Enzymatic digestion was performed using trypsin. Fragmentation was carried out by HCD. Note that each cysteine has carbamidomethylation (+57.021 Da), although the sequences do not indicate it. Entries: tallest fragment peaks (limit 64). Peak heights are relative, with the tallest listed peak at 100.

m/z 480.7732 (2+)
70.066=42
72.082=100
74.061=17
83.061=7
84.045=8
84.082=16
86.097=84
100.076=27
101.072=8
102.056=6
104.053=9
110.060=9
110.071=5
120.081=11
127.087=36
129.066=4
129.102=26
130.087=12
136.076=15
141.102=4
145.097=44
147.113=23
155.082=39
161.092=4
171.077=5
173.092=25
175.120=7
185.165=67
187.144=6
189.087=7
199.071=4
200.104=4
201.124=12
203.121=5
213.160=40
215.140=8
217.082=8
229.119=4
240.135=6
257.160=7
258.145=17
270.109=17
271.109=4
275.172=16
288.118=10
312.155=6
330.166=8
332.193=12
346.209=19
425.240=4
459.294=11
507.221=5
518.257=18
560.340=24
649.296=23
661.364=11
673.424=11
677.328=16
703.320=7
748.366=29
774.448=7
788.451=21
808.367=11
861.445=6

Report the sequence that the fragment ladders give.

The precursor appears at m/z 480.7732 with charge 2+; its neutral mass is 959.532 Da.

y series read C-terminus first; origin at water plus a proton (19.018):
y1 147.113: +128.095 = K
y2 275.172: +128.059 = Q
y3 346.209: +71.037 = A
y4 459.294: +113.085 = L/I
y5 560.340: +101.046 = T
y6 673.424: +113.084 = L/I
y7 788.451: +115.027 = D
Step from the final y ion to the whole peptide (MH+): 172.09 = possibly A + T (order not shown)

b series (read from the N-terminus; start 1.007, a proton):
b2 173.092: +172.085 = possibly A + T (order not shown)
b3 288.118: +115.026 = D

From these steps alone: {172.085}DLTLAQK. I and L are not distinguished.

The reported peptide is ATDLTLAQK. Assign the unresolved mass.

- AT: calculated 172.085, observed 172.085
Its calculated mass is 959.529 Da, and the precursor gives 959.532.

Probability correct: 0.99
Fragment ions: y1 = 147.11 | y2 = 275.17 | y3 = 346.21 | y4 = 459.29 | y5 = 560.34 | y6 = 673.42 | y7 = 788.45 | b2 = 173.09 | b3 = 288.12 | y1-H2O = 129.10 | y1-NH3 = 130.09 | y2-H2O = 257.16 | y2-NH3 = 258.15 | b2-H2O = 155.08 | b3-H2O = 270.11 | a2 = 145.10 | int(TDL-H2O) = 312.16 | int(TDL) = 330.17 | immonium T = 74.06 | immonium Q-NH3 = 84.05 | immonium K-NH3 = 84.08 | immonium L/I = 86.10 | immonium Q = 101.07
Likely also present: VLVMGEGQK/2 at m/z 480.76, with b2 = 213.16 | y3 = 332.19 | y5 = 518.26 | y6 = 649.30 | y7 = 748.37 | y8 = 861.45